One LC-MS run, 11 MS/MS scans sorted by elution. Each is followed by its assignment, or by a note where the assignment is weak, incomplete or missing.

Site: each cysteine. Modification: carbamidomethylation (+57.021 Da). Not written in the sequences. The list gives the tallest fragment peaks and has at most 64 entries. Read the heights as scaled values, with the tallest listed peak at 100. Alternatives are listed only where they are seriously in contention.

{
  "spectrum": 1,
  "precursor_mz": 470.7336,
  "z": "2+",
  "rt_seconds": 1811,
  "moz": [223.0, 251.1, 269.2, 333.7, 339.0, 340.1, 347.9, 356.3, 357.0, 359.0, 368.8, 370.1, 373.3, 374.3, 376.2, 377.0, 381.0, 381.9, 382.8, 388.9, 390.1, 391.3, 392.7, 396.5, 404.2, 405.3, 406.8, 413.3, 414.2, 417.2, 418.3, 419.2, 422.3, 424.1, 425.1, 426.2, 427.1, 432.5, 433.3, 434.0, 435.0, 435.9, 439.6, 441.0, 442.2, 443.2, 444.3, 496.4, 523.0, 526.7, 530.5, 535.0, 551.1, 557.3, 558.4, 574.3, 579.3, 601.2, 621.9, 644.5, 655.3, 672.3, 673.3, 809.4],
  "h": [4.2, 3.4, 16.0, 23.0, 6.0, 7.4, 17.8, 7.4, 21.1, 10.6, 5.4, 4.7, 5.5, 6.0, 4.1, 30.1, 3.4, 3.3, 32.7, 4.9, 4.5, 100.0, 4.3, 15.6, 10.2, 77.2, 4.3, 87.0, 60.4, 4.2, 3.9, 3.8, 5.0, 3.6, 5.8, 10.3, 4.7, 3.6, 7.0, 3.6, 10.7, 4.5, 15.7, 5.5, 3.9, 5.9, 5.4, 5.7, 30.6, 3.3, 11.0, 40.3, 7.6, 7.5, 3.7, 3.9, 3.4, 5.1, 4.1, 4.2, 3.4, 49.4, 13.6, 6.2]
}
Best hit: DSRQNAHI
Confidence: 95%
Other contenders: -
Species: Schizosaccharomyces pombe; Order not shown by the fragments: S2-R3, Q4-N5
Ions assigned: 251.1 [y2-H2O]; 269.2 [y2]; 340.1 [y3]; 359.0 [b3]; 404.2 [y7-H2O++]; 405.3 [b7++]; 413.3 [y7++]; 601.2 [b5]; 655.3 [b6-NH3]; 672.3 [b6]; 673.3 [b6 isotope]; 809.4 [b7]

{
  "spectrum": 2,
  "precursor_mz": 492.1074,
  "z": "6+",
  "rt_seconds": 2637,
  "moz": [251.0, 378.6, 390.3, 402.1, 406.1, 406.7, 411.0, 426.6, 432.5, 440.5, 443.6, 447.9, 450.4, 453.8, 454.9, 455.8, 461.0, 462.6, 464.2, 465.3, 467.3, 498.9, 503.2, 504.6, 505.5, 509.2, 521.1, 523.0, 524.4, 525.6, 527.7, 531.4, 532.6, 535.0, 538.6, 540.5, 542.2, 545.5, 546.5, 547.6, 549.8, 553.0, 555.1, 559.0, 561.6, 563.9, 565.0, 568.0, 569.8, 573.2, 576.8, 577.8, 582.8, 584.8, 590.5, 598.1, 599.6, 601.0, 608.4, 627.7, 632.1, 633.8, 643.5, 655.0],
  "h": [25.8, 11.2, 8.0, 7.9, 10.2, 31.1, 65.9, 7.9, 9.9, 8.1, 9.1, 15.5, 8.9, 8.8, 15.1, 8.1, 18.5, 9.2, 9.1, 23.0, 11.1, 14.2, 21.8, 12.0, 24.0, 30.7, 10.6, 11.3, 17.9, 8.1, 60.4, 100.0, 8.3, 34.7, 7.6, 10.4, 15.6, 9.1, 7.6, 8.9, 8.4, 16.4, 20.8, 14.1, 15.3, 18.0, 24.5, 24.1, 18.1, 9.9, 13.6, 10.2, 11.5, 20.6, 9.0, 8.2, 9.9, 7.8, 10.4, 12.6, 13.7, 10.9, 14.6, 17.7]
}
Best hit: DYETKRWEAEVRAKQSAKKPAKLSK
Confidence: 85%
Other contenders: -
Species: Schizosaccharomyces pombe; Order not shown by the fragments: D1-T4, K5-K19, P20-K25
Ions assigned: 509.2 [b4]; 643.5 [y6]

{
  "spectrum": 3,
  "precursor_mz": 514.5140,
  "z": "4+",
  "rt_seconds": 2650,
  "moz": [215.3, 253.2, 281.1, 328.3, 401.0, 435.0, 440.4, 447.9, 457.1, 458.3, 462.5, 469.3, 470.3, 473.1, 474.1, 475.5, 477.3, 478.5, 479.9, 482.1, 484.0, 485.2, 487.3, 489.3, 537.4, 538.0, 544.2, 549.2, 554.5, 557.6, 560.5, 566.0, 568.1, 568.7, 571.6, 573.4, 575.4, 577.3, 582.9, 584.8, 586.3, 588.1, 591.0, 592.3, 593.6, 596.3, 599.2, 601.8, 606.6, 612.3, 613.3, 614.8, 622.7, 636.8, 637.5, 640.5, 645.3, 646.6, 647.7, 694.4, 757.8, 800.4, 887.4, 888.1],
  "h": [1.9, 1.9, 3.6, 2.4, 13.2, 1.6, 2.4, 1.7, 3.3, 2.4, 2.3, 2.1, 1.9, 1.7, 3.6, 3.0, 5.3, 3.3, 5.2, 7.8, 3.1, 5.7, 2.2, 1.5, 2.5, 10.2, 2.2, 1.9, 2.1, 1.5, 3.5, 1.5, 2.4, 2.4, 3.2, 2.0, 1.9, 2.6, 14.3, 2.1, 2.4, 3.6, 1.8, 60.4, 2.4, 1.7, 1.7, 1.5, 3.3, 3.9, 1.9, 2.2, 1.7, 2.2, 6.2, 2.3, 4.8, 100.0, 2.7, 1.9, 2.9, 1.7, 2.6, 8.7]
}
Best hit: unknown

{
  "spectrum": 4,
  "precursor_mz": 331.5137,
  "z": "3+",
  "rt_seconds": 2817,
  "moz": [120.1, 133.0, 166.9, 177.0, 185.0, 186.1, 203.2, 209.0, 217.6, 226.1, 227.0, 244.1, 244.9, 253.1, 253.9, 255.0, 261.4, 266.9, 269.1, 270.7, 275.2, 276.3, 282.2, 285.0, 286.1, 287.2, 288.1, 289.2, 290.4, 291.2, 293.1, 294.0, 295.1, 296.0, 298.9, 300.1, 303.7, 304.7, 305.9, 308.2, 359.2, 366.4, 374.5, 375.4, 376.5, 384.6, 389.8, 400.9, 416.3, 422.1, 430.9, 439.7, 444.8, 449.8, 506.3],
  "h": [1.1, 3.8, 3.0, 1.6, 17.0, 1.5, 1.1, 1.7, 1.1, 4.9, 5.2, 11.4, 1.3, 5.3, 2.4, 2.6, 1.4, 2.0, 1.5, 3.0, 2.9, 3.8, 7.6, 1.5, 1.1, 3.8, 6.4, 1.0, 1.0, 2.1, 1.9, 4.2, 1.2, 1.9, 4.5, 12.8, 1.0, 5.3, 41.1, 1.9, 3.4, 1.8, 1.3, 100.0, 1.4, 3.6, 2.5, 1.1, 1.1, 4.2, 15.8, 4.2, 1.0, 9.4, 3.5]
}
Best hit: DQSRFARI
Confidence: 95%
Other contenders: -
Species: Schizosaccharomyces pombe; Order not shown by the fragments: D1-Q2, S3-R4, R7-I8
Ions assigned: 226.1 [b2-H2O]; 227.0 [b2-NH3]; 244.1 [b2 or b4++]; 288.1 [y2]; 359.2 [y3]; 375.4 [y6++]; 506.3 [y4]

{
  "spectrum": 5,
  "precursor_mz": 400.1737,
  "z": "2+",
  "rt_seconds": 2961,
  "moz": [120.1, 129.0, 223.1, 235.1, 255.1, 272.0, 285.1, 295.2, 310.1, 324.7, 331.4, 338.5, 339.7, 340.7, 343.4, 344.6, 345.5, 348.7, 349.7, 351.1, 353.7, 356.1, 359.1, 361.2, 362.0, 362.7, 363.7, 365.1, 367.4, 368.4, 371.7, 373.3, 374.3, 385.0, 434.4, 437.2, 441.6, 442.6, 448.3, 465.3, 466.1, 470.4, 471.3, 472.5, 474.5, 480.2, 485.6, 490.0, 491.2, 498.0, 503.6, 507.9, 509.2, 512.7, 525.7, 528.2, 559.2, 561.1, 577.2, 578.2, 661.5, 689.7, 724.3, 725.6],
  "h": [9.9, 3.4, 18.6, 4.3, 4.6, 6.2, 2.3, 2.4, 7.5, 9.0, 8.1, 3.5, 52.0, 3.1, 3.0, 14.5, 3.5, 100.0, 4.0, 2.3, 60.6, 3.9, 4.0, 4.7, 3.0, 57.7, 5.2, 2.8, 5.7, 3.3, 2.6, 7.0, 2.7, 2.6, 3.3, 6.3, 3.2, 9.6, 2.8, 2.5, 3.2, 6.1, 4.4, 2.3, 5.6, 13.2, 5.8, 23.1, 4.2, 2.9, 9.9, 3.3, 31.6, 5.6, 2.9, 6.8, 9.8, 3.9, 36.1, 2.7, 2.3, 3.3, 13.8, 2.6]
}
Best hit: DRMSSFG
Confidence: 80%
Other contenders: -
Ions assigned: 120.1 [imm F]; 223.1 [y2]; 255.1 [b2-NH3]; 272.0 [b2]; 310.1 [y3]; 362.7 [b6++]; 528.2 [y5]; 559.2 [b5-H2O]; 577.2 [b5]; 578.2 [b5 isotope]; 724.3 [b6]

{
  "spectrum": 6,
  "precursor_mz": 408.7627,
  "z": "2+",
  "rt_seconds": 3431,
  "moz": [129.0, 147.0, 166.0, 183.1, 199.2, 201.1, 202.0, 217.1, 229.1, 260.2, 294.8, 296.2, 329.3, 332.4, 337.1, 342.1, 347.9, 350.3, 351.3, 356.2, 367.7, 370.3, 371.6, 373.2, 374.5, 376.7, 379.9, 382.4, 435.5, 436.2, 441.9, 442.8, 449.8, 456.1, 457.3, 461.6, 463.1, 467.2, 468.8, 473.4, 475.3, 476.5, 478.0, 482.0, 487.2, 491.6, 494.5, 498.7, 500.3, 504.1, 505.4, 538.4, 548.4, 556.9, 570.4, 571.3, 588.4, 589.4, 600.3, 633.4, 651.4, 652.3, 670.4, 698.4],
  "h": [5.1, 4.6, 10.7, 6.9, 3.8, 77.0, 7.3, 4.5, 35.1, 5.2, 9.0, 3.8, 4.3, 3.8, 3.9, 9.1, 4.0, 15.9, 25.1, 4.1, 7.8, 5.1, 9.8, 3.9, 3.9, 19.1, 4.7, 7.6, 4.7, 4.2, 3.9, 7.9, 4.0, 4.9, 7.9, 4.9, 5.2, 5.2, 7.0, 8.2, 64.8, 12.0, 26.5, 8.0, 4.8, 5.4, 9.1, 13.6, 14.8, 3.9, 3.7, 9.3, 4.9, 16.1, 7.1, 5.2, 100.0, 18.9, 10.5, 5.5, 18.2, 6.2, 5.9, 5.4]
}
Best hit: DLLSKIK
Confidence: 90%
Other contenders: -
Species: Schizosaccharomyces pombe; Order not shown by the fragments: S4-K5
Ions assigned: 129.0 [y1-H2O]; 147.0 [y1]; 201.1 [a2]; 229.1 [b2]; 260.2 [y2]; 294.8 [y5++]; 342.1 [b3]; 351.3 [y6++]; 370.3 [y3-H2O]; 457.3 [y4-H2O]; 475.3 [y4]; 476.5 [y4 isotope]; 570.4 [y5-H2O]; 588.4 [y5]; 589.4 [y5 isotope]; 670.4 [b6]

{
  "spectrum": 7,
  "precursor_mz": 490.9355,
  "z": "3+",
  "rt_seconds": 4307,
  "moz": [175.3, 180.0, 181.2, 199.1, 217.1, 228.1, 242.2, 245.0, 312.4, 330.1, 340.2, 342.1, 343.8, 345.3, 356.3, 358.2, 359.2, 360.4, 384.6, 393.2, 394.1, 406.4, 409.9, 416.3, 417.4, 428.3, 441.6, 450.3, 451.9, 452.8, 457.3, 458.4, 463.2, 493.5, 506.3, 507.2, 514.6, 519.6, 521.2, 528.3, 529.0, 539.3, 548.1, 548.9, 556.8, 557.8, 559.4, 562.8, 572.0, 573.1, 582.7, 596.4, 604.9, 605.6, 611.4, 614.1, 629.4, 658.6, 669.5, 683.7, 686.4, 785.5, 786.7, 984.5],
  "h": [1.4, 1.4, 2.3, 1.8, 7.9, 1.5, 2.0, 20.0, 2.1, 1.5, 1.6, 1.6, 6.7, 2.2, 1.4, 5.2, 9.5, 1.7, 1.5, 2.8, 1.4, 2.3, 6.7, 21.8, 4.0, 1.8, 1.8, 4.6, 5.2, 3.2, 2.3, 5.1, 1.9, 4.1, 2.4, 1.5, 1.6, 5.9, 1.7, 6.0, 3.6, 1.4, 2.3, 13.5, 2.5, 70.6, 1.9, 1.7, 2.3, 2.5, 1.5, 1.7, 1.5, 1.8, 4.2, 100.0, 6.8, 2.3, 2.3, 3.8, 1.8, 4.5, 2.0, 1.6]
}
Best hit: unidentified

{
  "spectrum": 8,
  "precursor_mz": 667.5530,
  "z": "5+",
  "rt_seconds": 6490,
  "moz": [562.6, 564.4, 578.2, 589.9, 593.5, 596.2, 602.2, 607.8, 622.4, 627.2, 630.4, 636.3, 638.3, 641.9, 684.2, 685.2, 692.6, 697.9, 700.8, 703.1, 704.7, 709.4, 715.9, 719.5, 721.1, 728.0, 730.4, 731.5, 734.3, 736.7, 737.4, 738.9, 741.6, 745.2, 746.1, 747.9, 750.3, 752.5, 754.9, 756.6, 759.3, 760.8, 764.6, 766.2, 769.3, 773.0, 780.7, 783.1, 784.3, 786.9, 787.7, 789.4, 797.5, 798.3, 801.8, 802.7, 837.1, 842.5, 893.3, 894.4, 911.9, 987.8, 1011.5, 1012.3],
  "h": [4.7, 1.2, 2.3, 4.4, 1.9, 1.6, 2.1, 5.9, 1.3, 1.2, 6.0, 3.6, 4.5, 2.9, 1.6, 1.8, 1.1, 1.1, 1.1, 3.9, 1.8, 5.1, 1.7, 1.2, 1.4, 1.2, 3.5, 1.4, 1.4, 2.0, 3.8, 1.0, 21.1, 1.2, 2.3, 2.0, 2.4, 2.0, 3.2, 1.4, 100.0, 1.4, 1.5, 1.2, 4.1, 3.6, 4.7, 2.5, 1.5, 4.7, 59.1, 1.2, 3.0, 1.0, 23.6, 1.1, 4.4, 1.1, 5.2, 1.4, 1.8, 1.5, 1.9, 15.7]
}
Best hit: [+42.0106]-AEELKAKGNAAFSKKDYKTAIDYFTQAIGL
Confidence: 85%
Other contenders: -
Species: Schizosaccharomyces pombe; Order not shown by the fragments: A1-F24, T25-L30
Ions assigned: 602.2 [y6]

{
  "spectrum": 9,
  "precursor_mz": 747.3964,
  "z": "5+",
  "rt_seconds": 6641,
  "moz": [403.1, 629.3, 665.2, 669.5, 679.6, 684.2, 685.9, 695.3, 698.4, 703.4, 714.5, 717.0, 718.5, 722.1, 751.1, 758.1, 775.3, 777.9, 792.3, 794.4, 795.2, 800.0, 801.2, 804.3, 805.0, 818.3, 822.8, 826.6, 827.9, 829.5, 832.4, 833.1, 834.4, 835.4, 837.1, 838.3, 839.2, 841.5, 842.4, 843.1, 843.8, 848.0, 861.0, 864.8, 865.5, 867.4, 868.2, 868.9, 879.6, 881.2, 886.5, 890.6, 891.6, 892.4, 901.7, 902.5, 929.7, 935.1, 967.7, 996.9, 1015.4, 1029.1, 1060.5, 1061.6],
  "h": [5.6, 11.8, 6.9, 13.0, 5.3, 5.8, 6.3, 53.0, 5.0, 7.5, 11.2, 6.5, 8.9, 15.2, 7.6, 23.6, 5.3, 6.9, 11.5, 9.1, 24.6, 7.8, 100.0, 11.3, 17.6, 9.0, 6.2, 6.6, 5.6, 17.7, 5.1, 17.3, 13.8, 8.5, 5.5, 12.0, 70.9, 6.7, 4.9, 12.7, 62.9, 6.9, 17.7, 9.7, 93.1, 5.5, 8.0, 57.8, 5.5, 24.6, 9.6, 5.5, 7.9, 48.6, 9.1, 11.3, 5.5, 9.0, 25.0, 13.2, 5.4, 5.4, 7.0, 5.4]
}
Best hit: [+42.0106]-SFSGVKVSPECLEAFQELKLGKSLRYVVFKMN
Confidence: 85%
Other contenders: -
Species: Schizosaccharomyces pombe; Order not shown by the fragments: S1-S8, C11-L12, E13-N32
Ions assigned: 403.1 [b4-H2O]; 801.2 [y20+++]; 834.4 [b8]; 835.4 [b8 isotope]; 935.1 [y23+++]; 1060.5 [b10]; 1061.6 [b10 isotope]

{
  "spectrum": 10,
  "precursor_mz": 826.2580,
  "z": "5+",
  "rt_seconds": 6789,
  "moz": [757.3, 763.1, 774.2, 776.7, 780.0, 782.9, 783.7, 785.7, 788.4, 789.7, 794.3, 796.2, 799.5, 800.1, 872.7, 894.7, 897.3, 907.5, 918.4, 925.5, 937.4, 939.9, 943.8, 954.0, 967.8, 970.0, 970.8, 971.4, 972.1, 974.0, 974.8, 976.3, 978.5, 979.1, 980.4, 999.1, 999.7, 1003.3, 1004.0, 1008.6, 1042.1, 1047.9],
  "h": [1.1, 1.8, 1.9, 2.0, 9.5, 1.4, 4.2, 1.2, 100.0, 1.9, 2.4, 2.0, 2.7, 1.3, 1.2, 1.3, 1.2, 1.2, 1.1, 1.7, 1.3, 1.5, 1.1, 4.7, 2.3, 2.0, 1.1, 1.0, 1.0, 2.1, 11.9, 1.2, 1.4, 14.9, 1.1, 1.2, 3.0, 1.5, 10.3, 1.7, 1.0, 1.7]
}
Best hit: DRFHAIMVDNGLLRLNEAEIVRETLNKHLGIQLTVV
Confidence: 60%
Other contenders: -
Ions assigned: nothing assigned

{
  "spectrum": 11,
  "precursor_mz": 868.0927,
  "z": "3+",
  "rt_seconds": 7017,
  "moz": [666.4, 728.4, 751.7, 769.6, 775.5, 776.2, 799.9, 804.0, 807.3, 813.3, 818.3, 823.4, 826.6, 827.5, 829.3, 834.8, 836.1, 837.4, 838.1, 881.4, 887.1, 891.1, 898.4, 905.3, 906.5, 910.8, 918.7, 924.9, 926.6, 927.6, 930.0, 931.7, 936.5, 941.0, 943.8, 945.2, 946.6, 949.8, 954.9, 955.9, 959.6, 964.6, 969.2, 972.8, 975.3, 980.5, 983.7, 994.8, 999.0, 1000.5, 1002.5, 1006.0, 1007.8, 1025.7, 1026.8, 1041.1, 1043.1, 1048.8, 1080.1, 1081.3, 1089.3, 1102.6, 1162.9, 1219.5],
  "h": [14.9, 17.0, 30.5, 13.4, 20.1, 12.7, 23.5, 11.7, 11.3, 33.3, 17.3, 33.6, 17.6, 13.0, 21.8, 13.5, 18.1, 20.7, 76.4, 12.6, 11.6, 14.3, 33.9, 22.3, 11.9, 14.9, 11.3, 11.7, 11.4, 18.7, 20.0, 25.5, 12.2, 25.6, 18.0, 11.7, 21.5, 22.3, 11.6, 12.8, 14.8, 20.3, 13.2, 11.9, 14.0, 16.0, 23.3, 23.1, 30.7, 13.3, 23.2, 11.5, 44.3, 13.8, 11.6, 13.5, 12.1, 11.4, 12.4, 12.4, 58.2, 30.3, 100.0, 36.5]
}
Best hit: DGKVMECEPVDKLPLSQSYFIF
Confidence: 90%
Other contenders: -
Species: Schizosaccharomyces pombe; Order not shown by the fragments: D1-L13, L15-S18
Ions assigned: 751.7 [b13++]; 799.9 [b14++]; 813.3 [b21+++]; 1007.8 [b18++]; 1089.3 [b19++]; 1162.9 [b20++]; 1219.5 [b21++]

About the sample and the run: The sample was prepared from Schizosaccharomyces pombe OY26. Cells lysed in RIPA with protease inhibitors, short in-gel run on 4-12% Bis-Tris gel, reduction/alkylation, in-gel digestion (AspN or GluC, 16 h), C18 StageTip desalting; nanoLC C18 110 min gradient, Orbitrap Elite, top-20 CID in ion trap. Sample details: strain: oy26; material: whole cell lysate; extract: in-gel digest with AspN. Protease: Asp-N. Which instrument and fragmentation? LTQ Orbitrap Elite and CID. Expect fragment mass errors of up to 0.5 m/z.